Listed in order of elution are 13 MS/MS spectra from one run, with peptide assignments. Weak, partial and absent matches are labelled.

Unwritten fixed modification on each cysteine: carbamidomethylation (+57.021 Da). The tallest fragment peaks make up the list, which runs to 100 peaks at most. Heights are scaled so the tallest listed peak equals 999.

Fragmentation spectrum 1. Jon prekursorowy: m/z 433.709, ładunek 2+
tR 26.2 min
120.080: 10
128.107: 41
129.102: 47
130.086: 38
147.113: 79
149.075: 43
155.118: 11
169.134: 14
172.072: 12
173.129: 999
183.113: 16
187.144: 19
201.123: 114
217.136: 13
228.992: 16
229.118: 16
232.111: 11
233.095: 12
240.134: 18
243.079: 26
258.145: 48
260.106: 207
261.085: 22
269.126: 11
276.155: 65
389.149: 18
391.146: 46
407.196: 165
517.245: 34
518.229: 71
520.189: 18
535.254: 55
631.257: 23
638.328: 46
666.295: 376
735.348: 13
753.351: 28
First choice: SIMQMEK
Probability: 90%
Other contenders: n/a
PTMs: none; Formula: C35H63N9O12S2; Backbone bonds with an ion: 5 of 6; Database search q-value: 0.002; Order not shown by the fragments: S1-I2
Ion assignments: y1-H2O at 129.102; y1-NH3 at 130.086; y1 at 147.113; a2 at 173.129; b2-H2O at 183.113; b2 at 201.123; int. MQ-CO at 232.111; y2-H2O at 258.145; int. MQ at 260.106; y2 at 276.155; int. QME at 389.149; int. MQM at 391.146; y3 at 407.196; y4-H2O at 517.245; y4-NH3 at 518.229; int. MQME at 520.189; y4 at 535.254; y5 at 666.295

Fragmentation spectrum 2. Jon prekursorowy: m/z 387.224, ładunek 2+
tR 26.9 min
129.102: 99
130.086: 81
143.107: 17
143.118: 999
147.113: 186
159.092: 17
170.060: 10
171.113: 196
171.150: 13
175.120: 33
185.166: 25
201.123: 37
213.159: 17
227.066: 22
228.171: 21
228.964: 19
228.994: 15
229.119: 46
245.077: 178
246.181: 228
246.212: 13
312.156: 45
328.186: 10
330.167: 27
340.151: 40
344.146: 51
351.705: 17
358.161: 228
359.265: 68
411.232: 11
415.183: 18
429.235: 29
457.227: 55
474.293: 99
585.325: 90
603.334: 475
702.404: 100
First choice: AVEDIVK
Probability: 98%
Other contenders: n/a
PTMs: none; Formula: C34H60N8O12; Backbone bonds with an ion: 6 of 6; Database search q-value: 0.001; Order not shown by the fragments: none
Ion assignments: y1-H2O at 129.102; y1-NH3 at 130.086; a2 at 143.118; y1 at 147.113; b2 at 171.113; int. IV-CO at 185.166; int. VE-CO at 201.123; int. IV at 213.159; int. ED-H2O at 227.066; y2-H2O at 228.171; int. VE at 229.119; int. ED at 245.077; y2 at 246.181; int. DIV at 328.186; int. EDI-H2O at 340.151; int. VED at 344.146; y6^2+ at 351.705; int. EDI at 358.161; y3 at 359.265; b4 at 415.183; int. VEDI at 457.227; y4 at 474.293; y5-H2O at 585.325; y5 at 603.334; y6 at 702.404

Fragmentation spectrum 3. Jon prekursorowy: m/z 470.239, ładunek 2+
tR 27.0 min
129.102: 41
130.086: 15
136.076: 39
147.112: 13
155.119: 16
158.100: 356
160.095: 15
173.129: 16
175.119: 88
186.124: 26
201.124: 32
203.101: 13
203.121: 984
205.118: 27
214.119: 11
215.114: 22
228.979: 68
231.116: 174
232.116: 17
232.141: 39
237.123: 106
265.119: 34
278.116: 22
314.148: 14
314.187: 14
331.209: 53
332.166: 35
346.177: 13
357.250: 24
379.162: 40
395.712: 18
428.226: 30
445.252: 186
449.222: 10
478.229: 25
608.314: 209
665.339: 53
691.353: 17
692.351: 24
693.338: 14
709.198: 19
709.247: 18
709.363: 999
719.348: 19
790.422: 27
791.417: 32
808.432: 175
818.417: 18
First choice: MVTYNVGR
Probability: 99%
Other contenders: n/a
PTMs: none; Formula: C40H66N12O12S; Backbone bonds with an ion: 7 of 7; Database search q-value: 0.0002; Order not shown by the fragments: none
Ion assignments: immonium Y at 136.076; int. VT-CO at 173.129; y1 at 175.119; int. NV-CO at 186.124; int. VT at 201.124; a2 at 203.121; int. NV at 214.119; y2-NH3 at 215.114; b2 at 231.116; y2 at 232.141; int. TY-CO at 237.123; int. TY at 265.119; int. YN at 278.116; y3 at 331.209; b3 at 332.166; y6-H2O^2+ at 346.177; int. TYN at 379.162; y7-H2O^2+ at 395.712; y4-NH3 at 428.226; y4 at 445.252; int. VTYN at 478.229; y5 at 608.314; y6-H2O at 691.353; y6 at 709.363; y7-H2O at 790.422; y7 at 808.432

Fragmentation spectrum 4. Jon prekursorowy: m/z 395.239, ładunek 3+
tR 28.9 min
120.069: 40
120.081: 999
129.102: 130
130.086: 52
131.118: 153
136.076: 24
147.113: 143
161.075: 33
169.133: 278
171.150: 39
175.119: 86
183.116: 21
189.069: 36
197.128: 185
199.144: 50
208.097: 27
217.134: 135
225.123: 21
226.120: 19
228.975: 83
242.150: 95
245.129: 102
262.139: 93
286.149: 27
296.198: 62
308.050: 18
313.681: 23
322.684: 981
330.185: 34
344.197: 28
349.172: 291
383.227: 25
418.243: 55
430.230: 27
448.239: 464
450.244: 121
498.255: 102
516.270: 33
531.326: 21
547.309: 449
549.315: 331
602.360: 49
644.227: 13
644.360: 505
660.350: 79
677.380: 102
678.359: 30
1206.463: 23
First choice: no peptide assigned

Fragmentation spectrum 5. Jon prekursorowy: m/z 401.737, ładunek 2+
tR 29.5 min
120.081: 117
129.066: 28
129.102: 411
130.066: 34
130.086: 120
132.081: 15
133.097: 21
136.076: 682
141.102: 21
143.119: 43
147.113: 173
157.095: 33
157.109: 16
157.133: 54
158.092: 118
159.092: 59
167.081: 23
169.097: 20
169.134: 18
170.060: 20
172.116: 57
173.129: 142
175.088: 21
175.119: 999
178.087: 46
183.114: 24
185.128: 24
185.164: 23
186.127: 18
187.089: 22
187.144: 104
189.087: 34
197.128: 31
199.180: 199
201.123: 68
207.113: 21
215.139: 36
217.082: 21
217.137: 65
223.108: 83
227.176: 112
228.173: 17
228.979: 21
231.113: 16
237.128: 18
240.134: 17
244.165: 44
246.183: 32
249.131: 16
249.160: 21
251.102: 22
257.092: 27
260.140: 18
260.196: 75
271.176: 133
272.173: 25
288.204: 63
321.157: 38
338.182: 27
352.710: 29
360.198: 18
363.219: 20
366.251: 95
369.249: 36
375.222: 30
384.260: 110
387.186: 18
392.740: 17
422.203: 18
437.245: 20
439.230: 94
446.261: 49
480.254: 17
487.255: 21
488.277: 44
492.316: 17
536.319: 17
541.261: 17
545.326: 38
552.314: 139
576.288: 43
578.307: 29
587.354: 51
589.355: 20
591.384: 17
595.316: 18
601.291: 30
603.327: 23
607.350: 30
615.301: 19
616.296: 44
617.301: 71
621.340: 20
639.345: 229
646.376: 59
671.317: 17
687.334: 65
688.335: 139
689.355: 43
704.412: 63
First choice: GVTVADLK
Probability: 85%
Other contenders: n/a
PTMs: none; Formula: C35H63N9O12; Backbone bonds with an ion: 6 of 7; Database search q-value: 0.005; Order not shown by the fragments: G1-V2
Ion assignments: a2 at 129.102; y1-NH3 at 130.086; y1 at 147.113; b2 at 157.095; b3-H2O at 240.134; y2 at 260.196; y3 at 375.222; y4 at 446.261; y5 at 545.326; y6 at 646.376

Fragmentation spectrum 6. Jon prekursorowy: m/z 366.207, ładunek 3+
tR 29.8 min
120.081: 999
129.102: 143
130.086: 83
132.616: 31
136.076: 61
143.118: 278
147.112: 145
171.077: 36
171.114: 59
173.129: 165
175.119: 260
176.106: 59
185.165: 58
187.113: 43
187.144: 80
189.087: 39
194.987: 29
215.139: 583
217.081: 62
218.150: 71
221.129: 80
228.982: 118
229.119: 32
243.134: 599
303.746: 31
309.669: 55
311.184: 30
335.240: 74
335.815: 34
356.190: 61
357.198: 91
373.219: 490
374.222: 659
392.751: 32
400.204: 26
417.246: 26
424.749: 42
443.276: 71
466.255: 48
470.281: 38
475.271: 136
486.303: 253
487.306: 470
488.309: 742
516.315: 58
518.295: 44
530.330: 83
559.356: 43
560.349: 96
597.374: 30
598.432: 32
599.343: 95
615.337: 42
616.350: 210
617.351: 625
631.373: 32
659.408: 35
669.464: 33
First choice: no peptide assigned

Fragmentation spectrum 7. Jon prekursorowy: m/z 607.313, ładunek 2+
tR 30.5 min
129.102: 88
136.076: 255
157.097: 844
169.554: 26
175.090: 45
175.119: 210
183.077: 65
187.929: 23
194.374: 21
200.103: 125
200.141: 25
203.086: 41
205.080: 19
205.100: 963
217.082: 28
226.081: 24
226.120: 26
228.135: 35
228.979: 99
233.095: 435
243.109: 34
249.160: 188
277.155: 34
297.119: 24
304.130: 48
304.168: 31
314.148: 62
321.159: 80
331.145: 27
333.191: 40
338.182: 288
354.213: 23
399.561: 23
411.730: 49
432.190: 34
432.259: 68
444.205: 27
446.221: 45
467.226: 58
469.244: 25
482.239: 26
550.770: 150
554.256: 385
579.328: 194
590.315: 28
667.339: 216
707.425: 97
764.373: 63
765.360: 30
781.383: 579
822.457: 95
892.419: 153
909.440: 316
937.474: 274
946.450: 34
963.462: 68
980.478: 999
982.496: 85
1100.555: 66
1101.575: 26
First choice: LYDDKFVTGR
Probability: 90%
Other contenders: IYDDKFVTGR, 10%
These differ only by I and L, which have the same mass.
PTMs: none; Formula: C55H84N14O17; Backbone bonds with an ion: 9 of 9; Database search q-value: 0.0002; Order not shown by the fragments: none
Ion assignments, taking the likeliest candidate: immonium Y at 136.076; y1 at 175.119; a2 at 249.160; b2 at 277.155; y3 at 333.191; y6^2+ at 354.213; y7^2+ at 411.730; y4 at 432.259; y8^2+ at 469.244; y9^2+ at 550.770; y5 at 579.328; y6 at 707.425; b6-H2O at 764.373; b6-NH3 at 765.360; y7 at 822.457; y8 at 937.474; b8 at 982.496; y9 at 1100.555

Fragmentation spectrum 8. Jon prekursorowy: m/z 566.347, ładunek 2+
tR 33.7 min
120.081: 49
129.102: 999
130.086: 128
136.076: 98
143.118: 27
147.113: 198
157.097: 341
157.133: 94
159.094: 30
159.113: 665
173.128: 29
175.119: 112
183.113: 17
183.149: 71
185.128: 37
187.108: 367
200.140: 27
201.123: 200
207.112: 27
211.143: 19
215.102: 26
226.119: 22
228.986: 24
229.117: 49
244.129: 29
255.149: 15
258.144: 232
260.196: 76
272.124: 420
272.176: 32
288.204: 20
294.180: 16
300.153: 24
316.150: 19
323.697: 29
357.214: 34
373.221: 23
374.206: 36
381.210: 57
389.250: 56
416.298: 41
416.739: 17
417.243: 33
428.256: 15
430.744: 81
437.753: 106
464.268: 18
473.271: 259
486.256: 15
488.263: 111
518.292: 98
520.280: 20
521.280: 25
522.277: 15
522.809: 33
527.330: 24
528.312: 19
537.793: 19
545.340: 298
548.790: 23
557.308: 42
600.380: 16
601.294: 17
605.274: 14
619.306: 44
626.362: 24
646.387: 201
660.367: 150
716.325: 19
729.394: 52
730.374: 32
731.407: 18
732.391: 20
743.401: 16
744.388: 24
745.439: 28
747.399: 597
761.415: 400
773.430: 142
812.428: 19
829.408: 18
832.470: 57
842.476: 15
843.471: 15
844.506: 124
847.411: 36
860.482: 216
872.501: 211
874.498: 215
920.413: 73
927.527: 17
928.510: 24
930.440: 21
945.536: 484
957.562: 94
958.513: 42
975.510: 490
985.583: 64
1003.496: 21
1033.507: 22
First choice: TGIRPTFVIK
Probability: 70%
Other contenders: n/a
Ion assignments: immonium F at 120.081; y1-H2O at 129.102; y1-NH3 at 130.086; y1 at 147.113; y2 at 260.196; b6 at 626.362; a7 at 745.439; b7 at 773.430; a8 at 844.506; b8 at 872.501; b9 at 985.583

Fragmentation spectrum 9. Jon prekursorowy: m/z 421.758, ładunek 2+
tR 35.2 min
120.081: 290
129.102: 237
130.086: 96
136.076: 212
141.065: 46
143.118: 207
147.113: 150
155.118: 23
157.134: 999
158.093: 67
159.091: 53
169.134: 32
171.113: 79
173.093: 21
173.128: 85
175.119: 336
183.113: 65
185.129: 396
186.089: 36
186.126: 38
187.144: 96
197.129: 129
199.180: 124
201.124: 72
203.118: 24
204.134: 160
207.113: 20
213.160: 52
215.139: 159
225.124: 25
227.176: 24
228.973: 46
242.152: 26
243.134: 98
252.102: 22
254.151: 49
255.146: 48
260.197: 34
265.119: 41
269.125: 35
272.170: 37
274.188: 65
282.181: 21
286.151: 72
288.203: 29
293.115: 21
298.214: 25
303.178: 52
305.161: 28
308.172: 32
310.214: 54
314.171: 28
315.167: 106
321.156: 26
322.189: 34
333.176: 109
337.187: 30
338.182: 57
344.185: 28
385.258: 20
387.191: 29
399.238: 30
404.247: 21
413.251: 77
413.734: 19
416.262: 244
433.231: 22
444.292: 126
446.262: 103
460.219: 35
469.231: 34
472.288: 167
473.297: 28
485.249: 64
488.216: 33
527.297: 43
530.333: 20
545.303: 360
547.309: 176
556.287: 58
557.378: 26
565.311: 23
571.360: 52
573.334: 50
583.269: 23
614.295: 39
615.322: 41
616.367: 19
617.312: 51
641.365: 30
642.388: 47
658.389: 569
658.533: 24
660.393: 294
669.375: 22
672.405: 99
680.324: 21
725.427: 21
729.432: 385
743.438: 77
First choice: LALELQR
Probability: 95%
Other contenders: n/a
PTMs: none; Formula: C37H67N11O11; Backbone bonds with an ion: 6 of 6; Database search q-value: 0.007; Order not shown by the fragments: none
Ion assignments: a2 at 157.134; y1-NH3 at 158.093; y1 at 175.119; b2 at 185.129; y2-NH3 at 286.151; b3 at 298.214; y2 at 303.178; int. ALE at 314.171; y3-NH3 at 399.238; y3 at 416.262; y4-H2O at 527.297; y4 at 545.303; y5-NH3 at 641.365; y5 at 658.389; y6 at 729.432

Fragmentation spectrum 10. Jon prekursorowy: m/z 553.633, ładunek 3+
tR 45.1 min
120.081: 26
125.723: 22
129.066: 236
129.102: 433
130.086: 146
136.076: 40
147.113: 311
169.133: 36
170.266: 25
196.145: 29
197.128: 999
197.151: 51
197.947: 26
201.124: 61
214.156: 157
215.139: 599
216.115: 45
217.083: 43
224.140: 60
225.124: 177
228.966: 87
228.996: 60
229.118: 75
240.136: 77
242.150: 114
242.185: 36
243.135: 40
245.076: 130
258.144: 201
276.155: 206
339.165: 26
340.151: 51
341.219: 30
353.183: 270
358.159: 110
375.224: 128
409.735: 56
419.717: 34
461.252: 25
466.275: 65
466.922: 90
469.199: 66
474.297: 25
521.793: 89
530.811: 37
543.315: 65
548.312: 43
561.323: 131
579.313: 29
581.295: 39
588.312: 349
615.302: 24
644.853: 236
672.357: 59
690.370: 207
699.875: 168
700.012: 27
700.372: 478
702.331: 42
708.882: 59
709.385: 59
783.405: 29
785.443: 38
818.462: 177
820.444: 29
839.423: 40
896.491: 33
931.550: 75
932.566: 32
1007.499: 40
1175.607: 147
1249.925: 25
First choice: not identified

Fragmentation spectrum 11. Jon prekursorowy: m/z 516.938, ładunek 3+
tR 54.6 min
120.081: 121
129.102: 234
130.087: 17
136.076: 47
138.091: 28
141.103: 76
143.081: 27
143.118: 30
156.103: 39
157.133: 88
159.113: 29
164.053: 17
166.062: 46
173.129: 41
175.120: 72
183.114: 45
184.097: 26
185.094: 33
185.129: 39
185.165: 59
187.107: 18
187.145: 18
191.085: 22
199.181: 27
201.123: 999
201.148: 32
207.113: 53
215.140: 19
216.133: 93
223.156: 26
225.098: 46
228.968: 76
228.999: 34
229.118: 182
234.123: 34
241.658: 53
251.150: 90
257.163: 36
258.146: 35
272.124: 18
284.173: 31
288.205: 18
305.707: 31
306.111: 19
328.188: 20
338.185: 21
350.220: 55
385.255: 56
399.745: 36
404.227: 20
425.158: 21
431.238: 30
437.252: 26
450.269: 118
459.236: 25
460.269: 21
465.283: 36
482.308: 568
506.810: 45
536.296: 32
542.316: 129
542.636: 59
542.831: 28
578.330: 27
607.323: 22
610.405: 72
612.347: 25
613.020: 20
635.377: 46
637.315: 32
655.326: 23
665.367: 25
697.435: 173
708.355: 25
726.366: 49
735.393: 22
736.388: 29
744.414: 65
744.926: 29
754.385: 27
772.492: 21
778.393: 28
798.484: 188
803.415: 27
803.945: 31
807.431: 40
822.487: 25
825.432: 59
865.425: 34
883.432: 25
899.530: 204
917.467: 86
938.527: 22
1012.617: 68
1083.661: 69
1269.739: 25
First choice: LSFGGGIGGGAMLFHK
Probability: 60%
Other contenders: n/a
Ion assignments: immonium F at 120.081; y1-H2O at 129.102; y1-NH3 at 130.087; a2 at 173.129; b2-H2O at 183.114; b2 at 201.123; y2 at 284.173; y5^2+ at 338.185; y3 at 431.238; y9^2+ at 459.236; b10 at 803.415; y9 at 917.467
Further peaks fit a co-eluting peptide: DLVLHSMSVALTTSKPPLR, 4+, precursor 517.04. Ions: y1 at 175.120; b2 at 229.118; y2 at 288.205; b3 at 328.188; y3 at 385.255; y4 at 482.308; b5 at 578.330; y5 at 610.405; y6 at 697.435; y7 at 798.484; b8 at 883.432; y8 at 899.530; y9 at 1012.617

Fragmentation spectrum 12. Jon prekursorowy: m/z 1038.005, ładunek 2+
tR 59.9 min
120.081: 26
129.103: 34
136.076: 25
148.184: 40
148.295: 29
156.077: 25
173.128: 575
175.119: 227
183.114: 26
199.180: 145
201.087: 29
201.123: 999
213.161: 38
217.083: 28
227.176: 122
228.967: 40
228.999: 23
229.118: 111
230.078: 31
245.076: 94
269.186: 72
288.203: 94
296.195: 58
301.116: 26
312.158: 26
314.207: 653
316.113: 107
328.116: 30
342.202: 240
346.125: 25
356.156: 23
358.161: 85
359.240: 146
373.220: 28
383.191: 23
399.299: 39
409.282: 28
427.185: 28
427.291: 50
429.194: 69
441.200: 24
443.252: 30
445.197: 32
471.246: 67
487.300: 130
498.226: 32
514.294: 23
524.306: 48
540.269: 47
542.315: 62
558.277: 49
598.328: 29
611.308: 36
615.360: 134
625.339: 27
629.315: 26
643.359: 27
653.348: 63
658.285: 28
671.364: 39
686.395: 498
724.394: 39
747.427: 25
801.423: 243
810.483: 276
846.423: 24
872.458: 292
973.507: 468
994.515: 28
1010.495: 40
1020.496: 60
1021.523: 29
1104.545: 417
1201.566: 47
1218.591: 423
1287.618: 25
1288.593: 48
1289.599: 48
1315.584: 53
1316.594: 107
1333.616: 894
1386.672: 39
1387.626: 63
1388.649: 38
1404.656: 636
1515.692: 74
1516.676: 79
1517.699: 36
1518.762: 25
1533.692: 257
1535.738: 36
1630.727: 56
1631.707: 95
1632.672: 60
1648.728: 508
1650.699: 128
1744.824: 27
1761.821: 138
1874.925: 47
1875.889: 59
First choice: TVLLDEADNMTADAQQALR
Probability: 99%
Other contenders: n/a
PTMs: none; Formula: C85H143N25O33S; Backbone bonds with an ion: 17 of 18; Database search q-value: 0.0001; Order not shown by the fragments: T1-V2
Ion assignments: a2 at 173.128; y1 at 175.119; b2-H2O at 183.114; int. LL-CO at 199.180; int. EA at 201.087; b2 at 201.123; int. VL at 213.161; int. DE-CO at 217.083; int. LL at 227.176; int. LD at 229.118; int. DN at 230.078; int. DE at 245.076; y2 at 288.203; b3-H2O at 296.195; int. ADN at 301.116; b3 at 314.207; int. DEA at 316.113; int. LLD at 342.202; int. LDE at 358.161; y3 at 359.240; a4 at 399.299; b4-H2O at 409.282; b4 at 427.291; int. LLDE at 471.246; y4 at 487.300; b5-H2O at 524.306; b5 at 542.315; y5-NH3 at 598.328; y5 at 615.360; b6-H2O at 653.348; b6 at 671.364; y6 at 686.395; b7-H2O at 724.394; y7 at 801.423; y8 at 872.458; y9 at 973.507; y10 at 1104.545; y11-NH3 at 1201.566; y11 at 1218.591; y12-NH3 at 1316.594; y12 at 1333.616; y13-NH3 at 1387.626; y13 at 1404.656; y14-H2O at 1515.692; y14-NH3 at 1516.676; y14 at 1533.692; y15-H2O at 1630.727; y15-NH3 at 1631.707; y15 at 1648.728; y16 at 1761.821

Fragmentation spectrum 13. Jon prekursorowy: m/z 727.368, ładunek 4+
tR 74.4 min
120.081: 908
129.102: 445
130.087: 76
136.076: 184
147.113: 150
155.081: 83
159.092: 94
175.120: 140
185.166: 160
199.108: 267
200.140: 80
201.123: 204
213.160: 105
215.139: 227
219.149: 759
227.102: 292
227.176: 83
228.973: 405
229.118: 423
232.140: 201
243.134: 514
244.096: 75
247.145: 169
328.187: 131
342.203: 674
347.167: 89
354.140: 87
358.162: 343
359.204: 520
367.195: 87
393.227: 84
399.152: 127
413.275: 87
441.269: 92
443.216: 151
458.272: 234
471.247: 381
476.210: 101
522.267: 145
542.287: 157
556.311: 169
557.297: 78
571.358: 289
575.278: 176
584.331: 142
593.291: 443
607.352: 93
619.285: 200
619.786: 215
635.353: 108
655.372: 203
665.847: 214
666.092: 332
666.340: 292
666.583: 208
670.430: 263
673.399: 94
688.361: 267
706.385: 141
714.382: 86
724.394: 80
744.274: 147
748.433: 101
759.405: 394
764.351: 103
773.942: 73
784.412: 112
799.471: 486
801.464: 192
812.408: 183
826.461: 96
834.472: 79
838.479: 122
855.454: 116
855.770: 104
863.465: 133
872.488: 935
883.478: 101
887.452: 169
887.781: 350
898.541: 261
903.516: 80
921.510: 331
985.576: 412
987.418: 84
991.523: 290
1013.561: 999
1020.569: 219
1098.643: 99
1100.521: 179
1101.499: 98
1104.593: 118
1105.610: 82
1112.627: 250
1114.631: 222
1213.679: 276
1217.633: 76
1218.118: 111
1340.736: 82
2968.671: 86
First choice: VFPEGDETDLEKVANELVSKLPEGYK
Probability: 90%
Other contenders: n/a
PTMs: none; Formula: C130H204N30O45; Backbone bonds with an ion: 11 of 25; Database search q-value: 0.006; Order not shown by the fragments: V1-F2, P3-E4, G5-K12, A14-L17, P22-E23, G24-Y25
Ion assignments: immonium F at 120.081; y1-H2O at 129.102; y1-NH3 at 130.087; immonium Y at 136.076; y1 at 147.113; a2 at 219.149; b2 at 247.145; y3 at 367.195; y5-H2O at 575.278; y5 at 593.291; y6-H2O at 688.361; y6 at 706.385; y13^2+ at 724.394; y14^2+ at 773.942; y7 at 834.472; y24^3+ at 887.452; y24^3+ M+1 at 887.781; y8 at 921.510; y9 at 1020.569; y22^2+ at 1217.633

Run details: Sample details: organism: Metallosphaera javensis; material: whole cells; treatment: none (host monoculture). The proteins had been digested by trypsin. Measured on Orbitrap Exploris 480 (HCD).